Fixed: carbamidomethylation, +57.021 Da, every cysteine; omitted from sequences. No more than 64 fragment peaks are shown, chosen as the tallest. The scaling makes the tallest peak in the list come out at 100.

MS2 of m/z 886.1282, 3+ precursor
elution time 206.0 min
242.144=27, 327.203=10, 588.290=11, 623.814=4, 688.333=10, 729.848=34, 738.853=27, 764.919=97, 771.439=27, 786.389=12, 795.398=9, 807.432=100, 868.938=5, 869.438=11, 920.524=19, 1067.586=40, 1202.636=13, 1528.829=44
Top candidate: GRPHQLEELDAETLFLPYATSLR - probable, 90%
Modifications: none | Molecular formula: C119H186N32O37 | Theoretical neutral mass: 2655.3657 Da | Intensity explained: 54% | Species: Pseudomonas putida
Fragment assignments: y_7 = 807.432; y_8 = 920.524; y_9 = 1067.586; b_10 2+ = 588.290; b_11 2+ = 623.814; b_12 2+ = 688.333; b_13 2+ = 738.853; b_14 2+ = 795.398; b_15 2+ = 868.938; b_13-H2O 2+ = 729.848; b_14-H2O 2+ = 786.389

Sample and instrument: Biological source: Pseudomonas putida KT2440. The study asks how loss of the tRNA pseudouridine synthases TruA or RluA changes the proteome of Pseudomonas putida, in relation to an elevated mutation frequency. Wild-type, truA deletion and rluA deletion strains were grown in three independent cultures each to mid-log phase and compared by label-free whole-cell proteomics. Digestion: trypsin. Mass spectrometer used: LTQ Orbitrap XL.